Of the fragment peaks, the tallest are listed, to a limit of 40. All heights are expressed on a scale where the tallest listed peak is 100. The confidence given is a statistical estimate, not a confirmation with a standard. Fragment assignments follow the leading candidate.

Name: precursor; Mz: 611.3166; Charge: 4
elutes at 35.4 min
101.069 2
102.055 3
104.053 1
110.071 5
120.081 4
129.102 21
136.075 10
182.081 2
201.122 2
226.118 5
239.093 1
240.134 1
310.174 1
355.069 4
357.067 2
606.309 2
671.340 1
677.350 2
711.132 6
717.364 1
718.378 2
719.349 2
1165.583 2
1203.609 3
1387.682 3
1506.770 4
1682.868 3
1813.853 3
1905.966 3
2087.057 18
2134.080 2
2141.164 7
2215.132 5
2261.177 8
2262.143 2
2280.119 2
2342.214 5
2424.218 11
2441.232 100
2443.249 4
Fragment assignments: 102.055 -> imm E | 104.053 -> imm M | 136.075 -> imm Y | 182.081 -> y1 | 310.174 -> y2 | 677.350 -> y17+++ | 1682.868 -> y14 | 2087.057 -> y18 | 2215.132 -> y19 | 2261.177 -> b20
Best match: (+42.01)-ANKGPSYGMSREVQSKIEKKY (prob. 90%)
Molecular formula: C106H172N30O34S
Monoisotopic mass: 2441.2373 Da
Error: +0.0 ppm
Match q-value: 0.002
Protein's organism: Mus musculus
Measured neutral mass: 2441.237 Da

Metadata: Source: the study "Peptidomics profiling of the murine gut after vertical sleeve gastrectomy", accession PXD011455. Sample origin: Mus musculus. Sample details: extract: 80% acetonitrile supernatant, HLB solid phase extraction, reduced and alkylated peptides. No enzymatic digestion preceded the measurement of these peptides. Spectrometer: Q Exactive.